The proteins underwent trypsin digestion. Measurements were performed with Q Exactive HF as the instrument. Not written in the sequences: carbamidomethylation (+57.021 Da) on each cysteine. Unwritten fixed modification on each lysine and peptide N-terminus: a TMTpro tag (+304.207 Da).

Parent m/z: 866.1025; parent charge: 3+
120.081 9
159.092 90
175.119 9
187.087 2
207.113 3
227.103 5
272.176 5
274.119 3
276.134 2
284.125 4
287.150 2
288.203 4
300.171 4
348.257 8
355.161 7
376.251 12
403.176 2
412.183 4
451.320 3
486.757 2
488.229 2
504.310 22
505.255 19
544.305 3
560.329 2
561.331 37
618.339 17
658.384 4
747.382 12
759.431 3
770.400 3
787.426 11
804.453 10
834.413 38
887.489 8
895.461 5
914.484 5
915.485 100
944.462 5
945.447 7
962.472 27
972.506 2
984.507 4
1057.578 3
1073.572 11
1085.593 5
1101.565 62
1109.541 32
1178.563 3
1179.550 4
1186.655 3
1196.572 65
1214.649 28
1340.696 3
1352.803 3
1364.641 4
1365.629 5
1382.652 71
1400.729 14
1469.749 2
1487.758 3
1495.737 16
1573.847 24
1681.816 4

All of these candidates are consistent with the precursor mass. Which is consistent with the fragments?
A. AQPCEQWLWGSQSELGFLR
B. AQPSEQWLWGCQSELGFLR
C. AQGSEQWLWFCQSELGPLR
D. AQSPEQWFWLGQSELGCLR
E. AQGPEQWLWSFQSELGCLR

AQGPEQWLWSFQSELGCLR, choice E.

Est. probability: 99%
Assigned peaks: b6 = 915.485 | imm W = 159.092 | y11 = 1382.652 | y10 = 1196.572 | b7 = 1101.565 | y7 = 834.413 | b3 = 561.331 | y9 = 1109.541 | b8 = 1214.649 | y8 = 962.472 | b2 = 504.310 | y4 = 505.255 | y5 = 618.339 | y12 = 1495.737 | b9 = 1400.729 | b1 = 376.251 | y6 = 747.382 | a7 = 1073.572 | b5 = 787.426 | y1 = 175.119 | imm F = 120.081 | a1 = 348.257 | a6 = 887.489 | PEQ internal = 355.161 | y8-NH3 = 945.447 | y8-H2O = 944.462 | PE internal = 227.103 | WL-CO internal = 272.176 | y11-NH3 = 1365.629 | b4 = 658.384 | y10-NH3 = 1179.550 | y2 = 288.203 | WL internal = 300.171 | y13 = 1681.816 | QGPE internal = 412.183 | GPE internal = 284.125 | y11-H2O = 1364.641 | y10-H2O = 1178.563 | b5-NH3 = 770.400 | b3-NH3 = 544.305 | a5 = 759.431 | b10 = 1487.758 | WS internal = 274.119 | a8 = 1186.655 | FQ internal = 276.134 | y4-NH3 = 488.229 | b10-H2O = 1469.749